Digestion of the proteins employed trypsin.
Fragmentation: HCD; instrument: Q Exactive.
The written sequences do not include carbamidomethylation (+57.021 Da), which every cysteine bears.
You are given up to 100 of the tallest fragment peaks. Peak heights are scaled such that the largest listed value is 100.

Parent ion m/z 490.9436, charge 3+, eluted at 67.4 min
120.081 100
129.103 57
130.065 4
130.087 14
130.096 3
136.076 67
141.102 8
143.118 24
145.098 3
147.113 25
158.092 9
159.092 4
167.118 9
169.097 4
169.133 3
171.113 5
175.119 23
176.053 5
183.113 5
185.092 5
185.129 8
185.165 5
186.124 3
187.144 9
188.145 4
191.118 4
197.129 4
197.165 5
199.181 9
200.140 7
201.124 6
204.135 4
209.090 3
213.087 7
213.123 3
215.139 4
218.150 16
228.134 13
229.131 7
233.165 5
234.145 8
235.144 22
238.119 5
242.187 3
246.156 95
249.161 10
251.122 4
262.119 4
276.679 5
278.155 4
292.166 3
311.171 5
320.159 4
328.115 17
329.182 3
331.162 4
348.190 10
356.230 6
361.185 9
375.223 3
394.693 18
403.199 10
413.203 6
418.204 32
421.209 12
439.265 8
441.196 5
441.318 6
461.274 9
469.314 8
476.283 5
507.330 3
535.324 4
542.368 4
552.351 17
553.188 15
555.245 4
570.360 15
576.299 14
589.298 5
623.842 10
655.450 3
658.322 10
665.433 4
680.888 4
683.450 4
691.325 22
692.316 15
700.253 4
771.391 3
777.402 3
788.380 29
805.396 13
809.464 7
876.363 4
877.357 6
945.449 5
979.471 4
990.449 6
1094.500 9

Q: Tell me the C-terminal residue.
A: Lysine (K)

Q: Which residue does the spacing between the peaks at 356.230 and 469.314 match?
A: Delta = 113.084; match: leucine or isoleucine (L/I) (residue mass 113.084).

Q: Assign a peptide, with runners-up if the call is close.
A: KLNITIPDDLNSK (very strong)

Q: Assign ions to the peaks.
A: {"147.11": "y1", "234.15": "y2", "348.19": "y3", "461.27": "y4", "576.30": "y5", "691.33": "y6", "788.38": "y7", "394.69": "y7++", "242.19": "b2", "356.23": "b3", "469.31": "b4", "570.36": "b5", "683.45": "b6", "129.10": "y1-H2O", "130.09": "y1-NH3", "331.16": "y3-NH3", "552.35": "b5-H2O", "276.68": "b5-H2O++", "665.43": "b6-H2O", "439.27": "b8-H2O++", "441.32": "a4", "542.37": "a5", "655.45": "a6", "311.17": "int. NIT-H2O", "328.12": "int. PDD", "329.18": "int. NIT", "441.20": "int. IPDD", "555.25": "int. PDDLN"}

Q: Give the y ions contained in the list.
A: y1, y2, y3, y4, y5, y6 and y7.